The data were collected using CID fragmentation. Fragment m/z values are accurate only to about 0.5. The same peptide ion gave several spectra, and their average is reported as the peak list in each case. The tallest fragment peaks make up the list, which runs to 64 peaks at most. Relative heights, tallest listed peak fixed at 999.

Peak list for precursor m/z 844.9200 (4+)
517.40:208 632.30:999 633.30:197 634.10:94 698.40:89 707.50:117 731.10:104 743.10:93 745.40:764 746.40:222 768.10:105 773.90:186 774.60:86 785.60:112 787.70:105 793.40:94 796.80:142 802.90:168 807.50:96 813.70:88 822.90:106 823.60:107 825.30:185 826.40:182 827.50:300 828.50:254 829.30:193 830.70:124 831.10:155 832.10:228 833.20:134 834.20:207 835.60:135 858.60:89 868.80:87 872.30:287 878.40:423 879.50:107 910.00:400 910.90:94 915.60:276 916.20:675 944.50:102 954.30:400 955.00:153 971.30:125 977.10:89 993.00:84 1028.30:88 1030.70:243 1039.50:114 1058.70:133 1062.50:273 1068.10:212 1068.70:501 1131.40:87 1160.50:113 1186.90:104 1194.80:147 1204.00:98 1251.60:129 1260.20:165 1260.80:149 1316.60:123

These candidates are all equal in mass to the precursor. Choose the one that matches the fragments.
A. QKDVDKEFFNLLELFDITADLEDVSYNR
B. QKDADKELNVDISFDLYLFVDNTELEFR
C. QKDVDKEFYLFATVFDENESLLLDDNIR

QKDVDKEFYLFATVFDENESLLLDDNIR, candidate C.

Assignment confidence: almost certain
Fragment matches:
m/z 517.40: y4
m/z 632.30: y5
m/z 633.30: y5 isotope
m/z 707.50: b11^2
m/z 743.10: b12^2
m/z 745.40: y6
m/z 746.40: y6 isotope
m/z 793.40: b13^2
m/z 858.60: y7
m/z 878.40: b22^3
m/z 916.20: b23^3 or b15^2
m/z 954.30: b24^3
m/z 1058.70: y9
m/z 1260.20: b21^2
m/z 1316.60: b22^2